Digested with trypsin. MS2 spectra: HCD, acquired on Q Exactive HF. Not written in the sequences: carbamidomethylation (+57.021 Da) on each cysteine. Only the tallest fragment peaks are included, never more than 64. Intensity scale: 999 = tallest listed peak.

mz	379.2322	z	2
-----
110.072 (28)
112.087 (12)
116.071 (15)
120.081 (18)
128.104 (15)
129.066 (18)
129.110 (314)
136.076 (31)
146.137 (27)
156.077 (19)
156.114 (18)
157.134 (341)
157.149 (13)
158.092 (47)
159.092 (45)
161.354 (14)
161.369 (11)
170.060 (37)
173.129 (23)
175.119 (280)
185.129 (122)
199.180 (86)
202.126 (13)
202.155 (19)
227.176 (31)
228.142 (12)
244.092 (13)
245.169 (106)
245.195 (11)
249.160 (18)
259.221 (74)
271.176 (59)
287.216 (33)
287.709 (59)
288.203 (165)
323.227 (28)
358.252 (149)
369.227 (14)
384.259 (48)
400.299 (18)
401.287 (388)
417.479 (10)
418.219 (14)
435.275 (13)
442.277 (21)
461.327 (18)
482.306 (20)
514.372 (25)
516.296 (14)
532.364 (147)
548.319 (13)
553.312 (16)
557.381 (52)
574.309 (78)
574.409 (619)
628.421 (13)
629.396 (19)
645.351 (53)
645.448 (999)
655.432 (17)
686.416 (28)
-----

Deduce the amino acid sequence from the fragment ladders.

With m/z 379.2322 and charge 2+, the precursor has a neutral mass of 756.450 Da.

The y ladder begins at 19.018 (water plus a proton) and is read from the C-terminus:
y1 175.119: +156.101 = R
y2 288.203: +113.084 = L/I
y3 401.287: +113.084 = L/I
y4 514.372: +113.085 = L/I
y5 629.396: +115.024 = D
y6 686.416: +57.020 = G
From the last y ion to the whole peptide (MH+): 71.04 = A

b ladder from the N-terminus, baseline proton = 1.007:
b ion 129.066: +128.059 = possibly Q, or A + G (order not shown)
b ion 244.092: +115.026 = D

Peptide matched to the spectrum: AGDLLLR, computed mass 756.449 Da. The ladders do not distinguish L from I.

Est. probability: 0.99
Fragment annotation:
175.119: y1
288.203: y2
401.287: y3
514.372: y4
629.396: y5
686.416: y6
129.066: b2
244.092: b3
158.092: y1-NH3
271.176: y2-NH3
384.259: y3-NH3
112.087: imm. R-NH3